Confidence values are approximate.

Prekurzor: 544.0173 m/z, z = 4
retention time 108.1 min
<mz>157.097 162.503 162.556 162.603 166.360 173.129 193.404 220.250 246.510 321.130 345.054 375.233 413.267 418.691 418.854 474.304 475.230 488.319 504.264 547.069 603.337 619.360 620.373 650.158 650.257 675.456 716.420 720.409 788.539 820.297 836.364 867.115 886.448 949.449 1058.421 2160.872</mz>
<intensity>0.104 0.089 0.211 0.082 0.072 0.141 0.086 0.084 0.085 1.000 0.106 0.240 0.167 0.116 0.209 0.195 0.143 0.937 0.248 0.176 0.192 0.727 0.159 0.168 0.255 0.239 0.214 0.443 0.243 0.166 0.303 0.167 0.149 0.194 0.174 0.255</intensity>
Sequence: HHM(+15.99)TIAEIYESELVDIEK
Match confidence: fairly high, 90%
Not ruled out: -
Mods: oxidation on M3 | Share of listed intensity explained: 17% | Cleavages seen: 5 of 17 | Neutral mass: 2172.040 Da
Annotated peaks:
418.691 → b7(2+)
475.230 → b8(2+)
504.264 → y4
603.337 → y5
716.420 → y6
836.364 → b7
949.449 → b8

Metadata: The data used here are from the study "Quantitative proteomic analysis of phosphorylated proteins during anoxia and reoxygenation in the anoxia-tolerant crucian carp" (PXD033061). Species: Carassius carassius. The sample: material: brain; extract: phosphopeptides (TiO2 enrichment). Digestion of the proteins employed trypsin. Measured on Q Exactive.